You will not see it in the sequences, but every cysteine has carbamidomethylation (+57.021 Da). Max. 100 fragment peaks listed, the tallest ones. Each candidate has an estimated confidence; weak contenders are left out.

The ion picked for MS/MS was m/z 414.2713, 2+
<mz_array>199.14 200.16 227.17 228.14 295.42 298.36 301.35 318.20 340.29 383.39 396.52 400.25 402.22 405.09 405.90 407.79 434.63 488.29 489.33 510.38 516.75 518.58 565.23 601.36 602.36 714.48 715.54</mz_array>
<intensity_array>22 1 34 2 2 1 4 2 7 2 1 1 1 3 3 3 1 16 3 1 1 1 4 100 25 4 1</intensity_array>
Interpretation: ILIAVNGK, near certain
Modified residues: none
Molecular formula: C38H70N10O10
Calculated monoisotopic mass: 826.5276 Da
Precursor error: +0.5 ppm
Explained intensity: 87%
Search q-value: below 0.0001
Precursor neutral mass: 826.528 Da
Marked peaks: {"y(3)": 318.20, "y(5)": 488.29, "y(6)": 601.36, "y(7)": 714.48, "b(2)": 227.17, "b(3)": 340.29, "b(5)": 510.38, "a(2)": 199.14, "y(5) isotope": 489.33, "y(6) isotope": 602.36, "y(7) isotope": 715.54}

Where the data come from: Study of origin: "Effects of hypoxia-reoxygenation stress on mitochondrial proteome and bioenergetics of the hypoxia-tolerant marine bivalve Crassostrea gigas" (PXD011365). Sample species: Magallana gigas. Recorded for this sample: material: gill mitochondria; extract: phosphoprotein-enriched mitochondrial proteins. The peptides come from proteins digested with trypsin. Low-resolution MS/MS; allow 0.5 m/z on fragment masses.